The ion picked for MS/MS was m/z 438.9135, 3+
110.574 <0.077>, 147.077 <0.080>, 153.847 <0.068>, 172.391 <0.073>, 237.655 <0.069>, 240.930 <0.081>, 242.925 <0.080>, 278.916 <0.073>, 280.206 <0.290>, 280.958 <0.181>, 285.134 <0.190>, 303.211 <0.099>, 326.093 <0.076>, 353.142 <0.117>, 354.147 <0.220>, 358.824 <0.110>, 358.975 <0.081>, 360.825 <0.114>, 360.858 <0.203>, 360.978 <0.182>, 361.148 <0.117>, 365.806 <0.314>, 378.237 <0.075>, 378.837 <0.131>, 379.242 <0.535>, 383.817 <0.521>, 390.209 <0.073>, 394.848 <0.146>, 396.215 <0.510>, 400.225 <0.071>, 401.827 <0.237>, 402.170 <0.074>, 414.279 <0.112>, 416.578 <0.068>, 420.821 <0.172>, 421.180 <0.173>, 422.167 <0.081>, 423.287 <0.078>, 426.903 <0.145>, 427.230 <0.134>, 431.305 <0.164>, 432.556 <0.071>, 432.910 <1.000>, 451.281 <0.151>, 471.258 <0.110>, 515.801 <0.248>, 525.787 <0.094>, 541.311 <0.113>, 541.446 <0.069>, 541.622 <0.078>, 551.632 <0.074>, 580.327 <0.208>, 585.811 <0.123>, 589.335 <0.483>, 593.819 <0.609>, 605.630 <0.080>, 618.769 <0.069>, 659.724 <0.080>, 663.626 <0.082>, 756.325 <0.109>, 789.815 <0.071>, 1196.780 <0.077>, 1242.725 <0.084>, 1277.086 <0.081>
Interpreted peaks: 280.206: y4^2+, 285.134: b2, 303.211: y2, 414.279: y3-NH3, 431.305: y3, 432.910: precursor-H2O^3+, 451.281: y8^2+, 515.801: y9^2+, 580.327: y10-H2O^2+, 589.335: y10^2+, 756.325: b7
Possible peptides:
#1 HFELGGDKKRK (confidence 99%)
Modified residues: none; Precursor error: -1.3 ppm; Explained intensity: 29%; Backbone bonds with an ion: 6 of 10; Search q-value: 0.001; Observed mass: 1313.719 Da; Order not fixed by the main ion series: L4-D7, R10-K11

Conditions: The sample was obtained from Homo sapiens. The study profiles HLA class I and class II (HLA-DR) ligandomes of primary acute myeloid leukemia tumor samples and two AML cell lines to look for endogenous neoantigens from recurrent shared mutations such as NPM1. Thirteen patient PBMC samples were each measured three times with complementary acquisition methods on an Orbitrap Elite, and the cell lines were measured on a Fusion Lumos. The sample: material: peripheral blood mononuclear cells; clinical group: acute myeloid leukemia; extract: HLA-bound peptides (immunoprecipitation). The analysis was done without digesting the sample with a protease. The fragments were produced by CID.